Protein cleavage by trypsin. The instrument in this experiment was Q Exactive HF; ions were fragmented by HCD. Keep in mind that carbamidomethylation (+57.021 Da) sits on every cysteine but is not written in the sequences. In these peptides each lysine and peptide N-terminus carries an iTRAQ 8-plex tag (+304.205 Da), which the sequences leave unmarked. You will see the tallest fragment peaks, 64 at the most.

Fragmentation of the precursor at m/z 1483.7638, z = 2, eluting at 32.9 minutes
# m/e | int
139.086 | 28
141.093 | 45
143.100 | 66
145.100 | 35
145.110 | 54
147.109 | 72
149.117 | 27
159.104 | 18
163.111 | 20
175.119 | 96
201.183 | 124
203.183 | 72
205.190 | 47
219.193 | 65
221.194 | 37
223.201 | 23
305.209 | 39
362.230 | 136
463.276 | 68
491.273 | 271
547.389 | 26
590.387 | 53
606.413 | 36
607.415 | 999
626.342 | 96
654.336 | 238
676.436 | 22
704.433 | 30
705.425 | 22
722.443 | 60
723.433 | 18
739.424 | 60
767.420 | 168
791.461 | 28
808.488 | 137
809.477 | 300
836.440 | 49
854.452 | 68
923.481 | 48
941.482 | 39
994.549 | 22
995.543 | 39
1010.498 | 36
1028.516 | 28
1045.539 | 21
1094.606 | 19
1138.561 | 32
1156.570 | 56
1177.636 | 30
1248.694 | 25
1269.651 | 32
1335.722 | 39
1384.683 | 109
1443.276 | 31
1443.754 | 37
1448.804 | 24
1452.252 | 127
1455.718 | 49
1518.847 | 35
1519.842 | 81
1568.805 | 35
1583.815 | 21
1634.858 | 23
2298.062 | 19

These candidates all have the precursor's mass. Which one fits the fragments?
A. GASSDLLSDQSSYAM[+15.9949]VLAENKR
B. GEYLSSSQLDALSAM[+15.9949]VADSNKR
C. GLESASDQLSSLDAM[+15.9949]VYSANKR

Option B. Totals of matched b and y ions: 3 for A, 16 for B and 4 for C.

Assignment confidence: 99%
Fragment matches: 607.42 -> y2 | 491.27 -> b2 | 654.34 -> b3 | 767.42 -> b4 | 808.49 -> y4 | 362.23 -> b1 | 1384.68 -> b10 | 175.12 -> y1 | 626.34 -> a3 | 854.45 -> b5 | 463.28 -> a2 | 739.42 -> a4 | 1156.57 -> b8 | 590.39 -> y2-NH3 | 1455.72 -> b11 | 836.44 -> b5-H2O | 923.48 -> b6-H2O | 305.21 -> whole tag | 941.48 -> b6 | 1010.50 -> b7-H2O | 1518.85 -> y12-CH4SO | 1568.81 -> b12 | 1269.65 -> b9 | 1138.56 -> b8-H2O | 704.43 -> y3-NH3 | 1028.52 -> b7 | 791.46 -> y4-NH3 | 994.55 -> y6